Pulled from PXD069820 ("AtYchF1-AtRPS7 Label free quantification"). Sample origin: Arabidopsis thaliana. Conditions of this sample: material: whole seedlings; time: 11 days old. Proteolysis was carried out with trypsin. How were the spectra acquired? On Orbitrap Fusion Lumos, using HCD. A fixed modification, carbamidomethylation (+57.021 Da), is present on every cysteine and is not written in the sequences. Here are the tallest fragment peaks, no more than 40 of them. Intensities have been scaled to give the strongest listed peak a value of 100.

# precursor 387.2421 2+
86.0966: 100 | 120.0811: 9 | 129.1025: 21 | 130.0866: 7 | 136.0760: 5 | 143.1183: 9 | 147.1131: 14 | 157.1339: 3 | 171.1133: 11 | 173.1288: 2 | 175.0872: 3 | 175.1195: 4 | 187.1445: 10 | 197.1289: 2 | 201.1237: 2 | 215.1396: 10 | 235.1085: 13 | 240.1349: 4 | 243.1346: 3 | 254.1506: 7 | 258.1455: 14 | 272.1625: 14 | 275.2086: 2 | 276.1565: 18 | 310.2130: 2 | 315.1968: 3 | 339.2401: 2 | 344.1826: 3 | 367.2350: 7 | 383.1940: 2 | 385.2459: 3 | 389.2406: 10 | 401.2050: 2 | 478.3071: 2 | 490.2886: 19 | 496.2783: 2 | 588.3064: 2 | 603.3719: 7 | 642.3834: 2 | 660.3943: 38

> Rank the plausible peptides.
1. LGITIEK: high, 99%

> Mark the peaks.
imm(L/I): 86.0966
y1-H2O: 129.1025
y1-NH3: 130.0866
a2: 143.1183
y1: 147.1131
b2: 171.1133
internal IT-CO: 187.1445
internal IT-H2O: 197.1289
internal IT: 215.1396
internal IE: 243.1346
internal GIT-H2O: 254.1506
y2-H2O: 258.1455
internal GIT: 272.1625
y2: 276.1565
internal TIE: 344.1826
b4-H2O: 367.2350
b4: 385.2459
y3: 389.2406
y4: 490.2886
y5: 603.3719
y6-H2O: 642.3834
y6: 660.3943

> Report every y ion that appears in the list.
y1, y2, y3, y4, y5 and y6.

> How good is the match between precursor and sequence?
The deviation from the calculated m/z of 387.2420 is +0.2 ppm.

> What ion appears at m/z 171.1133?
What appears at m/z 171.1133 is b2, namely the first 2 residues (LG), charge 1+.